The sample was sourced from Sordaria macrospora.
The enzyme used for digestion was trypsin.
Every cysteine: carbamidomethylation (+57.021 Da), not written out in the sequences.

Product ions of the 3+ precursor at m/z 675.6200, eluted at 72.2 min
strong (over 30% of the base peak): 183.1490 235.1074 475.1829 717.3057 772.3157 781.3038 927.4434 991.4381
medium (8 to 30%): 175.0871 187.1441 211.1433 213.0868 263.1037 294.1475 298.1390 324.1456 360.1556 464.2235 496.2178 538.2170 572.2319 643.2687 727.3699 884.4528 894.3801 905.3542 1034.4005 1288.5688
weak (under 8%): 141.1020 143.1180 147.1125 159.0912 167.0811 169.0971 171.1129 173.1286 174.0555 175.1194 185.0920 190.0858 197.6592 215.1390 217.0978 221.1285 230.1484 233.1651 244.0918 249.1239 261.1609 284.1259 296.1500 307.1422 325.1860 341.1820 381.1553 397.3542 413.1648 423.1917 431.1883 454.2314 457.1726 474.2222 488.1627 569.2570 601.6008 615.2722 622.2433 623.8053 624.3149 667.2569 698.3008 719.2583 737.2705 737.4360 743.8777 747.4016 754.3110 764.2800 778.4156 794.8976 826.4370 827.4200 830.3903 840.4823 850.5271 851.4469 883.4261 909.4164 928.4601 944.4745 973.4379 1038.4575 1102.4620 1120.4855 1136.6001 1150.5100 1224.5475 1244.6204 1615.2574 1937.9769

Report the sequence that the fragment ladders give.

The neutral mass of the precursor (m/z 675.6200, 3+) is 2023.838 Da.

y series, C-terminal end first, starting from the mass of water plus a proton (19.018):
y1 147.1125: +128.0947 = K
y2 294.1475: +147.0350 = M(+15.99)
y3 423.1917: +129.0442 = E
y4 538.2170: +115.0253 = D
y5 667.2569: +129.0399 = E
y6 781.3038: +114.0469 = N
y7 894.3801: +113.0763 = L/I
y8 991.4381: +97.0580 = P
y9 1120.4855: +129.0474 = E
y11 1288.5688: +168.0833 = a gap consistent with A + P
The last y ion falls 736.28 short of MH+, which corresponds to a stretch that the mass alone does not identify

b series, reading in from the N-terminus, initial value a proton (1.007):
b2 263.1037: +262.0964 = a gap consistent with D + F, or M + M
b3 360.1556: +97.0519 = P
b4 475.1829: +115.0273 = D
b5 622.2433: +147.0604 = F
b6 737.2705: +115.0272 = D
b8 905.3542: +168.0837 = a gap consistent with A + P
b9 1034.4005: +129.0463 = E

What the steps support is [262.0964]PDFD[168.0837]EPLNEDEM[Oxidation]K; they leave the rest open. Any L could be I.

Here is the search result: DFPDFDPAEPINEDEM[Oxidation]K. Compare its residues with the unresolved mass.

262.0964: DF, 262.095 by calculation
168.0837: PA, 168.090 by calculation
Total: 2023.836 Da calculated, 2023.838 Da from the precursor.

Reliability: confident, 99%
Matched peaks: 147.1125 = y1, 294.1475 = y2, 423.1917 = y3, 538.2170 = y4, 667.2569 = y5, 781.3038 = y6, 894.3801 = y7, 991.4381 = y8, 496.2178 = y8(2+), 1120.4855 = y9, 1288.5688 = y11, 263.1037 = b2, 360.1556 = b3, 475.1829 = b4, 622.2433 = b5, 737.2705 = b6, 905.3542 = b8, 1034.4005 = b9, 230.1484 = y2-CH4SO, 474.2222 = y4-CH4SO, 717.3057 = y6-CH4SO, 764.2800 = y6-NH3, 830.3903 = y7-CH4SO, 927.4434 = y8-CH4SO, 973.4379 = y8-H2O, 464.2235 = y8-CH4SO(2+), 1102.4620 = y9-H2O, 457.1726 = b4-H2O, 719.2583 = b6-H2O, 235.1074 = a2, 141.1020 = int(PA-CO), 169.0971 = int(PA), 183.1490 = int(PI-CO), 185.0920 = int(PD-CO), 211.1433 = int(PI), 213.0868 = int(PD), 244.0918 = int(NE), 284.1259 = int(DPA), 298.1390 = int(PAE), 325.1860 = int(PIN), 413.1648 = int(DPAE), 431.1883 = int(FDPA), 454.2314 = int(EPIN), 488.1627 = int(NEDE), 569.2570 = int(PINED), 572.2319 = int(PDFDP), 643.2687 = int(PDFDPA), 698.3008 = int(PINEDE)